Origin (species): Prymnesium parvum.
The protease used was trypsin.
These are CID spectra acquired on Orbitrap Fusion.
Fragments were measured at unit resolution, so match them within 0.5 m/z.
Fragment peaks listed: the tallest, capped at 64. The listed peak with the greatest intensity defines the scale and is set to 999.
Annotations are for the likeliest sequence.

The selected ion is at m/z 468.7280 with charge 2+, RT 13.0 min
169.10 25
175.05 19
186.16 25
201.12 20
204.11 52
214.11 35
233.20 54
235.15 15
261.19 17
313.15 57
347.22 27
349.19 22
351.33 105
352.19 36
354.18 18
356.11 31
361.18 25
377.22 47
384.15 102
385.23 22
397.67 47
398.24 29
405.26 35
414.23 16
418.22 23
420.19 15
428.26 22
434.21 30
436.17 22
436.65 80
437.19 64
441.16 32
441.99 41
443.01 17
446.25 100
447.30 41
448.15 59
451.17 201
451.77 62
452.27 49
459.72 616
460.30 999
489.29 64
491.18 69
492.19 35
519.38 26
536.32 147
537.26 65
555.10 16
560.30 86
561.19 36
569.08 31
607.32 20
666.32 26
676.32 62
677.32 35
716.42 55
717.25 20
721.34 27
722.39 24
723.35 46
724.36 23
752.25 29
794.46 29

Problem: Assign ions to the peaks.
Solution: 418.22 = y3 | 489.29 = y4 | 560.30 = y5 | 723.35 = y6 | 794.46 = y7 | 214.11 = b3 | 377.22 = b4 | 448.15 = b5 | 519.38 = b6 | 186.16 = a3 | 459.72 = parent-H2O++ | 561.19 = y5 isotope | 724.36 = y6 isotope

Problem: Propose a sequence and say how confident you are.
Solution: AAAYAAQDR - 99%